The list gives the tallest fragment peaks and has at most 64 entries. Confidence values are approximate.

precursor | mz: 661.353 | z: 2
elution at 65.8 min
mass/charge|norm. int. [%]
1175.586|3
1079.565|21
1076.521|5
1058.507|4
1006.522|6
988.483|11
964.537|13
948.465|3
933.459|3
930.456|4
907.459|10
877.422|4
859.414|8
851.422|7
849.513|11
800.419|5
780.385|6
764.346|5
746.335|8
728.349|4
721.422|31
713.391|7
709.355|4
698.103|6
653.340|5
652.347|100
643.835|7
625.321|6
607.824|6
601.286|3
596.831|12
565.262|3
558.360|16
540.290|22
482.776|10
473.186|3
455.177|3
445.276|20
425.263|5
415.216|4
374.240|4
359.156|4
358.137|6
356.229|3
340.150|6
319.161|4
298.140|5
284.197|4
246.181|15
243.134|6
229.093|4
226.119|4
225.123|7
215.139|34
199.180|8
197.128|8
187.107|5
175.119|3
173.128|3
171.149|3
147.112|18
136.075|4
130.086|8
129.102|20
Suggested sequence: EIDDKYIAQVK, probability 0.99
Molecular formula: C59H96N14O20; Monoisotopic mass: 1320.6925 Da; Cleavages seen: 10 of 10; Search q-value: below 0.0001; Protein match: Phosphoglucomutase (ABID13_002388, A0A3E2VC02); Position in protein: 205-215; Taxon: Enterocloster citroniae; Precursor neutral mass: 1320.691 Da
Fragment assignments: 129.102 is y1-H2O; 130.086 is y1-NH3; 136.075 is immonium Y; 147.112 is y1; 215.139 is a2; 225.123 is b2-H2O; 243.134 is b2; 246.181 is y2; 340.150 is b3-H2O; 356.229 is y3-H2O; 359.156 is internal DDK; 374.240 is y3; 425.263 is y7++; 445.276 is y4; 455.177 is b4-H2O; 473.186 is b4; 482.776 is y8++; 540.290 is y9++; 558.360 is y5; 596.831 is y10++; 601.286 is b5; 652.347 is prec-H2O++; 721.422 is y6; 746.335 is b6-H2O; 764.346 is b6; 849.513 is y7; 859.414 is b7-H2O; 877.422 is b7; 930.456 is b8-H2O; 948.465 is b8; 964.537 is y8; 1058.507 is b9-H2O; 1076.521 is b9; 1079.565 is y9; 1175.586 is b10

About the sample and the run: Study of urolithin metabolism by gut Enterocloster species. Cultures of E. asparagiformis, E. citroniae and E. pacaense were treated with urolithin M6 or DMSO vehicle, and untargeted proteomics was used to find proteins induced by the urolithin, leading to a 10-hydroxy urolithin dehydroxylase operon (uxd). Recorded for this sample: material: cell lysate; treatment: vehicle (DMSO); time: 4 h. Enzymatic digestion was performed using trypsin. Spectra from Orbitrap Fusion.